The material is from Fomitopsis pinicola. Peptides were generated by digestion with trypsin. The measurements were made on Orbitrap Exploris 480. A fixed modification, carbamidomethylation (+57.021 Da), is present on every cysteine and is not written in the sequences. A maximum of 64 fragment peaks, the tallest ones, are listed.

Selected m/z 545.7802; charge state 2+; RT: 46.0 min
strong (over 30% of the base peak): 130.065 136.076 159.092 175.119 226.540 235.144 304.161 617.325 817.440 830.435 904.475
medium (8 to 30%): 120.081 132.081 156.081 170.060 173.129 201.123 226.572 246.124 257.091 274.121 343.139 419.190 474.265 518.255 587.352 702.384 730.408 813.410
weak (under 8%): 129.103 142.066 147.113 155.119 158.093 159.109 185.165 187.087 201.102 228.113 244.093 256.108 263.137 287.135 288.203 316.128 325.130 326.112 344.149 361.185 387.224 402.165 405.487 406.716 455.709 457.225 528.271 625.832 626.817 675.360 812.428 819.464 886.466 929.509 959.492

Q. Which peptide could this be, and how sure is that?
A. WSSIVVDER
Certainty: 0.99

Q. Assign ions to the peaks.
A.
imm. W: 159.092
y2: 304.161
y7: 817.440
y8: 904.475
y5: 617.325
y1: 175.119
y6: 730.408
y4: 518.255
b3-H2O: 343.139
y3: 419.190
a2: 246.124
int(SI-CO): 173.129
b2: 274.121
int(SI): 201.123
y8-H2O: 886.466
y1-NH3: 158.093
y2-NH3: 287.135
y3-NH3: 402.165
b2-H2O: 256.108
int(SSIV): 387.224

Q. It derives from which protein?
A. Monooxygenase (DAEQUDRAFT_811172, A0A165QL95, Daedalea quercina), residues 391 to 399; number of other genes with the same peptide: 12.

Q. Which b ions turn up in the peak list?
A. b2.

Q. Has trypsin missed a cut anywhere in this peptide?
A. Missed sites: 0.

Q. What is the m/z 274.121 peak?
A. Peak at m/z 274.121, assigned b2: the first 2 residues (WS), charge 1+.